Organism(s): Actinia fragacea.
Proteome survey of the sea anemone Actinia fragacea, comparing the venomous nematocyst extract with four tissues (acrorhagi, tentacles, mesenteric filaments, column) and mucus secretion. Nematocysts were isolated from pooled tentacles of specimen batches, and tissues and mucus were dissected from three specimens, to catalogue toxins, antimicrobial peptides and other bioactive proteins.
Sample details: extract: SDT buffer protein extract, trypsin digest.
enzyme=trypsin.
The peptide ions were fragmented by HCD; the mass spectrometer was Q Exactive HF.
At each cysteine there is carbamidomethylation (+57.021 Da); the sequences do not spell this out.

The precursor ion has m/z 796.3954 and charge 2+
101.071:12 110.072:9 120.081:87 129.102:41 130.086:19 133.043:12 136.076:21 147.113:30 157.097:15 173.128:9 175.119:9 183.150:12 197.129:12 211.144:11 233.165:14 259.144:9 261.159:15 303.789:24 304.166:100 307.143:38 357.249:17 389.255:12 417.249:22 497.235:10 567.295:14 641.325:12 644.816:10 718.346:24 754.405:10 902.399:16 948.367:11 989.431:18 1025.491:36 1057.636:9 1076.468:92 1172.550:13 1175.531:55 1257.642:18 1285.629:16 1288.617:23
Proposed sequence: GVFLVSSPTDFLCK with a sodium ion in place of a proton (+21.982 Da) (unlocalised)
Assignment confidence: 0.90
Observed mass: 1590.776 Da
Peak identities: 120.081 is imm(F), 129.102 is a2, 130.086 is y1-NH3, 133.043 is imm(C(cam)), 147.113 is y1, 157.097 is b2, 233.165 is int FL-CO, 261.159 is int FL, 304.166 is b3, 307.143 is y2, 389.255 is a4, 417.249 is b4, 567.295 is y4, 644.816 is y11²⁺, 718.346 is y12²⁺, 902.399 is y7, 989.431 is y8, 1025.491 is b10, 1076.468 is y9, 1172.550 is b11, 1175.531 is y10, 1257.642 is a12, 1285.629 is b12, 1288.617 is y11